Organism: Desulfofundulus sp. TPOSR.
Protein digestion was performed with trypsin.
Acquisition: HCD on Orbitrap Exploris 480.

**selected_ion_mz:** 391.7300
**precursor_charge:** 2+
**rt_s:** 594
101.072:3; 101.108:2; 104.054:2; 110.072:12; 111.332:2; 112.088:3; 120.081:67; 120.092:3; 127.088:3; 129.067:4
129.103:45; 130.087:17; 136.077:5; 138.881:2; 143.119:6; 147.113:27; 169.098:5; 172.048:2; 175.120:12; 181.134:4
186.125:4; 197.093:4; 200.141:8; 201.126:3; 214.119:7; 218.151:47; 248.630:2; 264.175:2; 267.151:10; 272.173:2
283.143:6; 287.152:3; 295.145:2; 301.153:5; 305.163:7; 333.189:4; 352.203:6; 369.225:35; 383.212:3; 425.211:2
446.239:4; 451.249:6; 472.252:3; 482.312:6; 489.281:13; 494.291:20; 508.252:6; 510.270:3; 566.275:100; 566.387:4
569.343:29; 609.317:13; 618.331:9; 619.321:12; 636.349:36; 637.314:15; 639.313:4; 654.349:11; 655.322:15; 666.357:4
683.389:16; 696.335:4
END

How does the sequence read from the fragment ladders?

The 2+ precursor ion, m/z 391.7300, has neutral mass 781.445 Da.

The y ladder begins at 19.018 (water plus a proton) and is read from the C-terminus:
y1 175.120: +156.102 = R
y2 272.173: +97.053 = P
y3 369.225: +97.052 = P
y4 482.312: +113.087 = L/I
y5 569.343: +87.031 = S
y6 683.389: +114.046 = N
What is left from the last y ion to MH+: 99.06 = V

b series (read from the N-terminus; start 1.007, a proton):
b2 214.119: +213.112 = perhaps G + R, or N + V (order unknown)
b3 301.153: +87.034 = S

matched_peptide = VNSLPPR; calculated_mass = 781.445 Da. Note that the steps do not separate L from I.

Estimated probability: 0.99
Fragment ions: immonium R-17 = 112.088, y1 = 175.120, a2 = 186.125, b2-17 = 197.093, b2 = 214.119, y2 = 272.173, b3-18 = 283.143, b3 = 301.153, y6-18^2+ = 333.189, y3-17 = 352.203, y3 = 369.225, y4 = 482.312, y5 = 569.343, y6-17 = 666.357, y6 = 683.389